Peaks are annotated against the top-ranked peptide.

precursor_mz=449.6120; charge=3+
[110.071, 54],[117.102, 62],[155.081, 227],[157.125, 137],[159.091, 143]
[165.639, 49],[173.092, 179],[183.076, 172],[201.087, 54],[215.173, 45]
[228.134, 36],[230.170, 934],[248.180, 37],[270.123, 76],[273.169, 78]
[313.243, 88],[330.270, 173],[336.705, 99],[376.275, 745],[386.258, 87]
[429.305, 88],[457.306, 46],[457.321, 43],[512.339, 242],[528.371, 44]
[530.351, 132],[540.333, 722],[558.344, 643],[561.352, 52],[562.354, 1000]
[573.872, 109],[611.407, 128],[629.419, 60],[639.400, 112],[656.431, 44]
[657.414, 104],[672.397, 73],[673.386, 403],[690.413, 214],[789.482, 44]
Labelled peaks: immonium W (159.09), a2 (173.09), b2-H2O (183.08), b2 (201.09), int(VQ) (228.13), tag ion (230.17), y2-NH3++ (273.17), y1 (376.28), int(AK(tmt)) (429.31), int(AK(tmt)V) (528.37), a3 (530.35), b3-H2O (540.33), b3 (558.34), y2 (562.35), y5++ (573.87), a4 (629.42), b4-H2O (639.40), int(AK(tmt)VQ) (656.43), b4 (657.41), y3-NH3 (673.39), y3 (690.41), y4 (789.48)
Best match: EAK(tmt)VQWK(tmt)
Certainty: 99%
Chemical formula: C57[13C]8H105N13[15N]2O15; Mass error: +1.3 ppm; Matched intensity: 78%; Bond coverage: 5 of 6; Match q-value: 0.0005; Observed mass: 1345.814 Da; Stretches of unproven order: E1-A2

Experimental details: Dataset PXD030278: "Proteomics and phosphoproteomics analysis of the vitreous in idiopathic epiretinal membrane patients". Taxon: Homo sapiens. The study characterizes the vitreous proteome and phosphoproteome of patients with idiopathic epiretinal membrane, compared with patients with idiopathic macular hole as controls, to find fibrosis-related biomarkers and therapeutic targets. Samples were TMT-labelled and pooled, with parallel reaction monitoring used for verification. Experimental condition: material: vitreous humor. Digestion protease: trypsin. Spectra were recorded on Orbitrap Exploris 480 using HCD fragmentation.